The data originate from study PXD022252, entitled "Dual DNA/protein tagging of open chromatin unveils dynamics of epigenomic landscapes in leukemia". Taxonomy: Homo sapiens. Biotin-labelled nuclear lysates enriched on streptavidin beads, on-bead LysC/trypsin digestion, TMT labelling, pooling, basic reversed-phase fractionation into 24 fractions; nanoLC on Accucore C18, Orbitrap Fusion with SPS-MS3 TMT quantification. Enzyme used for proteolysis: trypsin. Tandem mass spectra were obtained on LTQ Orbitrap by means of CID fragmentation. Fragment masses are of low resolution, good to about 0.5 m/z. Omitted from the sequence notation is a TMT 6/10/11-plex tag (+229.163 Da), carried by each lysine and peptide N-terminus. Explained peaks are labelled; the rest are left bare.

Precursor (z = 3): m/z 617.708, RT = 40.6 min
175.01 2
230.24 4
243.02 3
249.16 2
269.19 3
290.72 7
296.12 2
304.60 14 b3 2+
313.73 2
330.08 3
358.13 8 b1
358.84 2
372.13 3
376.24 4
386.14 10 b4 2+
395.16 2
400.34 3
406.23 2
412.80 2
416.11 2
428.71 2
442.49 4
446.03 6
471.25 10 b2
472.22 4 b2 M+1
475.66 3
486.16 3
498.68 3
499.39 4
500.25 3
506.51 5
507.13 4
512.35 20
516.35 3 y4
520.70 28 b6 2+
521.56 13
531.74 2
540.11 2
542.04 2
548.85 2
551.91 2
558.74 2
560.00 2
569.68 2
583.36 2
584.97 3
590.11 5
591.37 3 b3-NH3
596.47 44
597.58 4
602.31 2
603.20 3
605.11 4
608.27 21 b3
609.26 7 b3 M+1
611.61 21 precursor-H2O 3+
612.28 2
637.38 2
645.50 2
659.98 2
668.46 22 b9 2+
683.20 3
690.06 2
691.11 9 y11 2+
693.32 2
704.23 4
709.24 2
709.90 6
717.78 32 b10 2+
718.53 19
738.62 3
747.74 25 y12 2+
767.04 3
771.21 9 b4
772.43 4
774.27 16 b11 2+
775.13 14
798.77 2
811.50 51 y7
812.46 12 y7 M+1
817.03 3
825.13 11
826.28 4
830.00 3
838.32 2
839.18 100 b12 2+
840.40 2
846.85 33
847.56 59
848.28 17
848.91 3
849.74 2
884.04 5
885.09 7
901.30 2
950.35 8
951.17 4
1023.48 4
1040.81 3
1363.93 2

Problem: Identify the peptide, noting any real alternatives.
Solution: QLHYLRPVVVLER
Match probability: 0.99

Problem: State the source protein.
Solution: Zinc finger protein Rlf (RLF, Q13129), residues 1878 to 1890.